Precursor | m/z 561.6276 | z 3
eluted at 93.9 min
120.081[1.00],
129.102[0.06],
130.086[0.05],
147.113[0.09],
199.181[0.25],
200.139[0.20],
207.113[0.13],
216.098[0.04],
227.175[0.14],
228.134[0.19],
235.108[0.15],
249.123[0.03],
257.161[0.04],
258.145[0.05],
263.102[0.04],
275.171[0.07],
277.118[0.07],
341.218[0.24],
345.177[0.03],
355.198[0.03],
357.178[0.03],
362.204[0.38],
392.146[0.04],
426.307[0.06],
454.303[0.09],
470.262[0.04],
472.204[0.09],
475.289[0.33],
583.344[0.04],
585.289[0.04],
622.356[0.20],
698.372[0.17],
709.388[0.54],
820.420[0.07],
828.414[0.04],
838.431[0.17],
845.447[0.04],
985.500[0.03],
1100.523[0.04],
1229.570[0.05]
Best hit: ILNIEDFESFLSQK
Assignment confidence: very high, 99%
Not ruled out: nothing close
Mods: none
Chemical formula: C77H119N17O25
Mass error: +2.8 ppm
Intensity explained: 99%
Bonds covered: 12 of 13
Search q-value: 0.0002
Precursor neutral mass: 1681.861 Da
Order not fixed by the main ion series: none
Fragment annotation:
immonium F 120.081
y1-H2O 129.102
y1-NH3 130.086
y1 147.113
a2 199.181
internal-LN-CO 200.139
internal-SF-CO 207.113
internal-SQ 216.098
b2 227.175
internal-LN 228.134
internal-SF 235.108
internal-FE-CO 249.123
y2-H2O 257.161
y2-NH3 258.145
internal-DF 263.102
y2 275.171
internal-FE 277.118
b3 341.218
y3-NH3 345.177
y6++ 355.198
internal-NIE 357.178
y3 362.204
internal-EDF 392.146
a4 426.307
b4 454.303
internal-LNIE 470.262
internal-NIED 472.204
y4 475.289
b5 583.344
y5 622.356
b6 698.372
y6 709.388
y7-H2O 820.420
b7-NH3 828.414
y7 838.431
b7 845.447
y8 985.500
y9 1100.523
y10 1229.570

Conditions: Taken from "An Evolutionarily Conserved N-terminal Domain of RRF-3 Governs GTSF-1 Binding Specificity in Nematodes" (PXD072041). Species listed for the study: Caenorhabditis briggsae and Pristionchus pacificus. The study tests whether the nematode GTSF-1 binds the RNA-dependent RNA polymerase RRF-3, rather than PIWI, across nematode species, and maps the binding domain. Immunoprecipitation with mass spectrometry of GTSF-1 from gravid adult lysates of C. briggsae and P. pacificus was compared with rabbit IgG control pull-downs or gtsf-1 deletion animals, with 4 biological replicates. Gravid adult lysate immunoprecipitation; short SDS-PAGE run, in-gel trypsin digestion, StageTip desalting; nano-LC C18 94 min gradient on Q Exactive Plus, top 10 data-dependent acquisition, label-free quantification with MaxQuant. Experimental condition: material: whole animals (gravid adults); genotype: wild type; treatment: IgG control (rabbit IgG); time: adult; extract: immunoprecipitation. Enzymatic digestion was performed using trypsin. The mass spectrometer used was Q Exactive Plus, with HCD as the fragmentation method.